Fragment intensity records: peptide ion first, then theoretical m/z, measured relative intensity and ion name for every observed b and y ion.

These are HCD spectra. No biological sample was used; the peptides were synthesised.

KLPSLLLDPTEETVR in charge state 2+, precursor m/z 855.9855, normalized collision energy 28
[
175.119	4 = y1
242.186	7 = b2
375.235	3 = y3
383.265	6 = b7²⁺
426.271	1 = b4
504.278	4 = y4
539.355	5 = b5
633.320	1 = y5
652.439	7 = b6
734.368	1 = y6
735.396	100 = y13²⁺
765.523	7 = b7
791.938	17 = y14²⁺
831.421	87 = y7
880.550	20 = b8
946.448	46 = y8
1059.532	45 = y9
1172.616	30 = y10
1207.693	1 = b11
1285.700	7 = y11
1372.732	10 = y12
1469.785	38 = y13
1582.869	3 = y14
]

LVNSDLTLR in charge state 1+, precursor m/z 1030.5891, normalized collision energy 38
[
175.119	73 = y1
213.160	27 = b2
288.203	13 = y2
327.203	17 = b3
389.251	12 = y3
414.235	5 = b4
502.335	100 = y4
529.262	27 = b5
617.362	6 = y5
642.346	4 = b6
704.394	4 = y6
743.393	3 = b7
818.437	3 = y7
917.505	2 = y8
]

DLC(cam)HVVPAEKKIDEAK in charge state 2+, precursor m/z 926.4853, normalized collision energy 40
[
147.113	25 = y1
218.150	18 = y2
229.118	15 = b2
347.193	8 = y3
389.149	25 = b3
462.219	17 = y4
526.208	100 = b4
575.304	17 = y5
614.351	6 = y11²⁺
625.276	61 = b5
703.398	23 = y6
724.345	25 = b6
831.493	13 = y7
1128.626	28 = y10
1227.694	12 = y11
]

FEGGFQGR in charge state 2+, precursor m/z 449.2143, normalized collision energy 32
[
175.119	3 = y1
232.140	5 = y2
254.137	1 = y4²⁺
277.118	10 = b2
311.159	1 = y6²⁺
334.140	1 = b3
360.199	5 = y3
507.267	4 = y4
564.289	7 = y5
621.310	100 = y6
750.353	25 = y7
]

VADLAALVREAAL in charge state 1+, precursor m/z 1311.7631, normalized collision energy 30
[
286.140	3 = b3
470.261	4 = b5
541.298	13 = b6
559.320	4 = y5
654.382	11 = b7
658.388	4 = y6
753.451	7 = b8
771.472	3 = y7
842.509	3 = y8
909.552	11 = b9
913.547	6 = y9
1026.631	100 = y10
1038.594	6 = b10
1109.631	4 = b11
1141.658	6 = y11
1180.668	9 = b12
]

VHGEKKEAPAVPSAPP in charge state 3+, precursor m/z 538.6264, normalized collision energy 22
[
116.071	2 = y1
213.123	49 = y2
237.135	3 = b2
284.160	1 = y3
468.245	3 = y5
524.283	1 = b10²⁺
573.817	8 = b11²⁺
622.343	1 = b12²⁺
665.859	4 = b13²⁺
701.378	100 = b14²⁺
749.904	2 = b15²⁺
1146.627	1 = b11
]

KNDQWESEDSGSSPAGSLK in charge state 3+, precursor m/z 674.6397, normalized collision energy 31
[
147.113	11 = y1
243.145	4 = b2
260.197	7 = y2
286.674	29 = y6²⁺
330.190	7 = y7²⁺
336.659	3 = b5²⁺
347.229	5 = y3
358.172	8 = b3
401.180	4 = b6²⁺
404.250	15 = y4
444.696	4 = b7²⁺
445.733	3 = y10²⁺
475.287	11 = y5
486.231	19 = b4
503.246	1 = y11²⁺
566.731	3 = b9²⁺
572.340	100 = y6
610.247	6 = b10²⁺
659.372	49 = y7
672.310	33 = b5
746.404	40 = y8
801.353	39 = b6
803.426	60 = y9
888.385	17 = b7
890.458	33 = y10
1005.485	28 = y11
1017.427	15 = b8
1132.454	14 = b9
1221.559	7 = y13
1276.508	2 = b11
]

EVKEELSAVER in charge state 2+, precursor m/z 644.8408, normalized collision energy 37
[
175.119	35 = y1
229.118	3 = b2
304.162	4 = y2
357.213	2 = b3
403.230	6 = y3
474.267	11 = y4
486.256	6 = b4
530.785	20 = y9²⁺
561.299	37 = y5
674.383	41 = y6
803.426	66 = y7
886.452	2 = b8
932.468	100 = y8
1060.563	31 = y9
]

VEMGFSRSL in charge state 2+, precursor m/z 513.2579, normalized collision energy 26
[
132.102	1 = y1
219.134	2 = y2
229.118	66 = b2
305.171	1 = y5²⁺
333.682	1 = y6²⁺
360.159	3 = b3
375.235	2 = y3
399.202	14 = y7²⁺
404.195	1 = b7²⁺
417.180	2 = b4
447.711	1 = b8²⁺
462.267	13 = y4
463.724	1 = y8²⁺
564.249	1 = b5
609.336	11 = y5
666.357	50 = y6
797.397	100 = y7
807.382	1 = b7
894.414	1 = b8
926.440	16 = y8
]

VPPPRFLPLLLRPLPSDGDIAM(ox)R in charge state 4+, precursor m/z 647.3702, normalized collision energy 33
[
175.119	4 = y1
197.128	20 = b2
253.641	3 = y4²⁺
294.181	1 = b3
322.154	1 = y2
393.191	8 = y3
404.247	2 = b7²⁺
489.221	3 = y9²⁺
506.276	9 = y4
593.998	2 = y16³⁺
678.324	6 = y6
728.882	4 = y13²⁺
765.100	9 = y20³⁺
785.424	7 = y14²⁺
793.351	2 = y7
797.451	100 = y21³⁺
805.519	3 = b14²⁺
807.488	2 = b7
829.802	18 = y22³⁺
841.967	3 = y15²⁺
880.383	1 = y8
890.493	6 = y16²⁺
977.436	1 = y9
1020.569	1 = y18²⁺
1041.099	2 = b19²⁺
1187.573	2 = y11
]

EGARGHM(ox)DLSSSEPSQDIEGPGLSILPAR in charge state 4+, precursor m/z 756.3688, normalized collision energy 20
[
172.108	3 = y3²⁺
175.119	4 = y1
343.209	57 = y3
385.250	3 = y7²⁺
456.293	53 = y4
462.287	74 = y9²⁺
490.798	46 = y10²⁺
492.222	3 = b9²⁺
535.738	4 = b10²⁺
555.319	11 = y11²⁺
569.377	35 = y5
579.254	2 = b11²⁺
600.920	22 = b17³⁺
611.861	5 = y12²⁺
622.770	4 = b12²⁺
638.615	11 = b18³⁺
656.409	91 = y6
681.629	10 = b19³⁺
687.291	71 = b13²⁺
700.636	12 = b20³⁺
732.987	4 = b21³⁺
751.994	10 = b22³⁺
769.493	13 = y7
779.334	13 = b15²⁺
789.689	12 = b23³⁺
818.699	11 = b24³⁺
825.446	6 = y16²⁺
826.515	11 = y8
843.363	15 = b16²⁺
856.394	5 = b25³⁺
900.876	100 = b17²⁺
922.456	3 = y26³⁺
923.567	48 = y9
957.418	39 = b18²⁺
977.000	2 = y19²⁺
980.589	48 = y10
1021.940	68 = b19²⁺
1050.450	63 = b20²⁺
1109.631	32 = y11
1127.487	34 = b22²⁺
1184.030	5 = b23²⁺
1222.715	3 = y12
1227.546	5 = b24²⁺
1284.088	3 = b25²⁺
1373.575	8 = b13
]